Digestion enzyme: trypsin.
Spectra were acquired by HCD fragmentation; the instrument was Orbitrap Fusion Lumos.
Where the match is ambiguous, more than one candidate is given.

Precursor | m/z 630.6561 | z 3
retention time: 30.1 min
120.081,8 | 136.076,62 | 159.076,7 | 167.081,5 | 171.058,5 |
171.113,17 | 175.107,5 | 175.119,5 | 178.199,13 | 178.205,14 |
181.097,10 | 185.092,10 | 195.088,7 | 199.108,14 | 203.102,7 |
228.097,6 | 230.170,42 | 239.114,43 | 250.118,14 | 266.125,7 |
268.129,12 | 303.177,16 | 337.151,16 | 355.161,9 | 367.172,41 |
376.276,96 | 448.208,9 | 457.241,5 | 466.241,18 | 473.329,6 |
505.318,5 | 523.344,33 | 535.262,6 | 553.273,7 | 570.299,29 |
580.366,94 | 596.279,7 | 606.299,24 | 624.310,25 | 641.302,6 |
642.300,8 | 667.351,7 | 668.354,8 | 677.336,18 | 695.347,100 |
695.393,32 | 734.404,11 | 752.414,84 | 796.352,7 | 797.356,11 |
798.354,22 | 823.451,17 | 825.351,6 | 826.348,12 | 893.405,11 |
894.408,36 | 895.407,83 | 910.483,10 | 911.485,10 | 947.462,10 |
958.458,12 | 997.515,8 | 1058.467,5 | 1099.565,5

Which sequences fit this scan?
THQVSAAPTSSAGDGFK[TMT6plex], 99%

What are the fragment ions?
120.08 imm. F, 159.08 int(SA), 171.11 int(PT-CO), 181.10 int(PT-H2O), 199.11 int(PT), 230.17 whole tag, 239.11 b2, 266.13 int(HQ), 367.17 b3, 376.28 y1, 466.24 b4, 523.34 y2, 535.26 b5-H2O, 553.27 b5, 580.37 y3, 606.30 b6-H2O, 624.31 b6, 667.35 a7, 677.34 b7-H2O, 695.35 b7, 695.39 y4, 734.40 y5-H2O, 752.41 y5, 823.45 y6, 910.48 y7, 911.49 y7 isotope, 997.52 y8